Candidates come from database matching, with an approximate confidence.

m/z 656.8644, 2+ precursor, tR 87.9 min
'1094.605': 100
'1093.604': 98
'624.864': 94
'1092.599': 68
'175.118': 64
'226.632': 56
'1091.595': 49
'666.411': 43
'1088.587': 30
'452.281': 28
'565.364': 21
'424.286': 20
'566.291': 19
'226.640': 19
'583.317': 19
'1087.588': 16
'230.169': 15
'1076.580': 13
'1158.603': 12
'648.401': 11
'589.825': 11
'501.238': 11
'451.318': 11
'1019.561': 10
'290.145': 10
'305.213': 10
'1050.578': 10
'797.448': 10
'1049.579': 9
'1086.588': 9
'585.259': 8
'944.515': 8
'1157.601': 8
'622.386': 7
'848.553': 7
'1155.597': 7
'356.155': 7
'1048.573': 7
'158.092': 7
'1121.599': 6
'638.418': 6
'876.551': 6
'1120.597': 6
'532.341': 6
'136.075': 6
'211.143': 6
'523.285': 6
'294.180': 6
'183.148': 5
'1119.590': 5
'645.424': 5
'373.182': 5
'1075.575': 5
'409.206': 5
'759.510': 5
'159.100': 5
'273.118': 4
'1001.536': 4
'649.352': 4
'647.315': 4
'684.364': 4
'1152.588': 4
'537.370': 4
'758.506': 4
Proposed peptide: [+304.2071]-FLTPLM[+15.9949]DR, firm, 99%
Modified residues: a TMTpro tag on the N-terminus and oxidation on M6
Intensity explained: 36%
Protein's organism: Mus musculus
Order not shown by the fragments: P4-L5
Annotated peaks:
| m/z | ion |
|---|---|
| 158.09 | y1-NH3 |
| 175.12 | y1 |
| 273.12 | y2-NH3 |
| 290.15 | y2 |
| 305.21 | intact tag |
| 373.18 | y3-CH4SO |
| 424.29 | a1 |
| 452.28 | b1 |
| 537.37 | a2 |
| 565.36 | b2 |
| 583.32 | y5-CH4SO |
| 624.86 | parent-CH4SO++ |
| 638.42 | a3 |
| 647.32 | y5 |
| 648.40 | b3-H2O |
| 666.41 | b3 |
| 684.36 | y6-CH4SO |
| 797.45 | y7-CH4SO |
| 848.55 | a5 |
| 876.55 | b5 |
| 1120.60 | b7-H2O |
| 1121.60 | b7-H2O iso1 |

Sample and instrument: The origin of the sample is Mus musculus. Recorded for this sample: material: tibialis anterior muscle; fraction: 30. Cleaved with trypsin. Fragment spectra were generated by HCD and measured on Orbitrap Exploris 480.